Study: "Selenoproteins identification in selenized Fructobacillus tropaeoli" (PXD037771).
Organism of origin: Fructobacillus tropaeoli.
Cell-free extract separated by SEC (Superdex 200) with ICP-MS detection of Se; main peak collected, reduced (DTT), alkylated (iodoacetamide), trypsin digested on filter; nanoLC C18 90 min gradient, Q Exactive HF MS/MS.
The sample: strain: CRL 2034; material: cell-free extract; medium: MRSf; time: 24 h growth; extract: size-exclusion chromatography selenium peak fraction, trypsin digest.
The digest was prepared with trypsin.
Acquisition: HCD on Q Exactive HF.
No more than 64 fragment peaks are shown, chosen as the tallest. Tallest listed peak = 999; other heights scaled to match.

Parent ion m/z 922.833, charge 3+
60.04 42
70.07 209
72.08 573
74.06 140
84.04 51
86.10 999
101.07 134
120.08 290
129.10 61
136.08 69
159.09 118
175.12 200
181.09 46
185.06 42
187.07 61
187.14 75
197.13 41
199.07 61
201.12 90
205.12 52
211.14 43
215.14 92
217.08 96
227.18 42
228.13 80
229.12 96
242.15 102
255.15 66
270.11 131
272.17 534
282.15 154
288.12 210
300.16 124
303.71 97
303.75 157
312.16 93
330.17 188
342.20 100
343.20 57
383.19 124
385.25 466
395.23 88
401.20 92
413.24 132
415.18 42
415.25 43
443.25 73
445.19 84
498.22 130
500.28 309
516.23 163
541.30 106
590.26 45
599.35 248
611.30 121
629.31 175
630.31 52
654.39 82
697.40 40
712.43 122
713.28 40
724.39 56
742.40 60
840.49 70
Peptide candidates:
* ADTLDILPTTIQLSESEVQLVDLPR	confident
PTMs: none; Formula: C121H204N30O43; Theoretical neutral mass: 2765.4699 Da; Intensity explained: 84%; Cleavages seen: 13 of 24; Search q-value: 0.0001; Protein match: Sporulation initiation inhibitor protein Soj (FTRO_0120080, A0A3F3H5M8); Protein's organism: Fructobacillus tropaeoli; Order taken from the database: A1-D2, P8-V18
Interpreted peaks:
60.04 42 S immonium
70.07 209 P immonium
72.08 573 V immonium
74.06 140 T immonium
84.04 51 E-18 immonium
86.10 999 L/I immonium
101.07 134 Q immonium
120.08 290 ?
129.10 61 ?
136.08 69 ?
159.09 118 ?
175.12 200 y1
181.09 46 ?
185.06 42 ?
187.07 61 b2
187.14 75 internal TL-28
197.13 41 internal TL-18
199.07 61 internal DT-18
201.12 90 internal LS
205.12 52 ?
211.14 43 internal LP
215.14 92 internal TL
217.08 96 internal DT
227.18 42 internal IL
228.13 80 internal VQ
229.12 96 internal LD
242.15 102 internal IQ
255.15 66 y2-17
270.11 131 b3-18
272.17 534 y2
282.15 154 internal PTT-18
288.12 210 b3
300.16 124 internal PTT
303.71 97 ?
303.75 157 ?
312.16 93 internal DTL-18
330.17 188 internal DTL
342.20 100 internal LDI
343.20 57 internal TIQ
383.19 124 b4-18
385.25 466 y3
395.23 88 ?
401.20 92 b4
413.24 132 internal LPTT
415.18 42 ?
415.25 43 ?
443.25 73 internal TLDI
445.19 84 internal DTLD
498.22 130 b5-18
500.28 309 y4
516.23 163 b5
541.30 106 internal PTTIQ
590.26 45 ?
599.35 248 y5
611.30 121 b6-18
629.31 175 b6
630.31 52 ?
654.39 82 ?
697.40 40 ?
712.43 122 y6
713.28 40 ?
724.39 56 b7-18
742.40 60 b7
840.49 70 y7